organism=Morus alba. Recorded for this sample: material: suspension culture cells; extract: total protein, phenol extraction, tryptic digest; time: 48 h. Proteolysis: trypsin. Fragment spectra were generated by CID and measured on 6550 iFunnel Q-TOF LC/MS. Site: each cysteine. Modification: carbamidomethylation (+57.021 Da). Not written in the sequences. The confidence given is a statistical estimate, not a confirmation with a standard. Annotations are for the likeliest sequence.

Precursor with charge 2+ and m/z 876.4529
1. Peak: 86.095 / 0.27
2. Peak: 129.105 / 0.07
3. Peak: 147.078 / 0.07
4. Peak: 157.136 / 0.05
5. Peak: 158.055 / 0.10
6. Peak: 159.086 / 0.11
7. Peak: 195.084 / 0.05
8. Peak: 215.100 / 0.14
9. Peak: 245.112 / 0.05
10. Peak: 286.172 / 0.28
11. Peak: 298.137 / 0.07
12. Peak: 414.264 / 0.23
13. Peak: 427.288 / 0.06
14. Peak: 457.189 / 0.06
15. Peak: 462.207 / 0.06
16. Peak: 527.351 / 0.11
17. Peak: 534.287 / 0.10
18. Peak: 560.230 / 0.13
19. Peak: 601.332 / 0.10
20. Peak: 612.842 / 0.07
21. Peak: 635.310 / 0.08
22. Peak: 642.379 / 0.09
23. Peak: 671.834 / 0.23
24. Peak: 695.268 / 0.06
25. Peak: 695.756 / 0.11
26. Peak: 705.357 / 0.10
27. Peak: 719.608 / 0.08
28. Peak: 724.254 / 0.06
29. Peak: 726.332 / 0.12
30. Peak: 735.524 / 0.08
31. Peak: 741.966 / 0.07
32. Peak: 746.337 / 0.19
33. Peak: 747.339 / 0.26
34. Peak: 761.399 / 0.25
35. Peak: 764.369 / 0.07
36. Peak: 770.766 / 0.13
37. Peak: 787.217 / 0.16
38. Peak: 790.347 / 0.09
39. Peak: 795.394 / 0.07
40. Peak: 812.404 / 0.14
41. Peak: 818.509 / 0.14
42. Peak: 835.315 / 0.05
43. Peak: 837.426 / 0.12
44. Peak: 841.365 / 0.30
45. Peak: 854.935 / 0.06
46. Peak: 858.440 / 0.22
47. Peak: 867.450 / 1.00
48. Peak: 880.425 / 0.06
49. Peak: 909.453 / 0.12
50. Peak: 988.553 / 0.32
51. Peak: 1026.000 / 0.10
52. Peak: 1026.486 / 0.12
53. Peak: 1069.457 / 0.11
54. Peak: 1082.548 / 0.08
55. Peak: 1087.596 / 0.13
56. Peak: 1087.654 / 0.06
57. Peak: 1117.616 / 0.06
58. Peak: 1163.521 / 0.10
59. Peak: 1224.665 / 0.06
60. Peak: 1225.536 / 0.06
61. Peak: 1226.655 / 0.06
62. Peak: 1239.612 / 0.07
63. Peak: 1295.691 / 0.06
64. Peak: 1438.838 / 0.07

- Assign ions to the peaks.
  414.26 → y(4)
527.35 → y(5)
642.38 → y(6)
988.55 → y(9)
1087.60 → y(10)
1224.67 → y(11)
612.84 → y(11)²⁺
1295.69 → y(12)
761.40 → y(14)²⁺
457.19 → b(4)
764.37 → b(7)
1225.54 → b(11)
746.34 → b(7)-H2O
867.45 → p-H2O²⁺
298.14 → internal PEA
86.10 → L/I immonium

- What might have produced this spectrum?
  ETPEAHVFQADLPGLK
Probability correct: 99%

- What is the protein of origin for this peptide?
  SHSP domain-containing protein (L484_006031, W9QE91, Morus notabilis), residues 55 to 70; the same sequence is also encoded elsewhere (other genes: 2).

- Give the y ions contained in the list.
  y4, y5, y6, y9, y10, y11, y12 and y14.

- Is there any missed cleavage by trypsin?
  Zero missed sites.

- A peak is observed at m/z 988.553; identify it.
  m/z 988.553 corresponds to y(9), i.e. the last 9 residues (FQADLPGLK), charge 1+.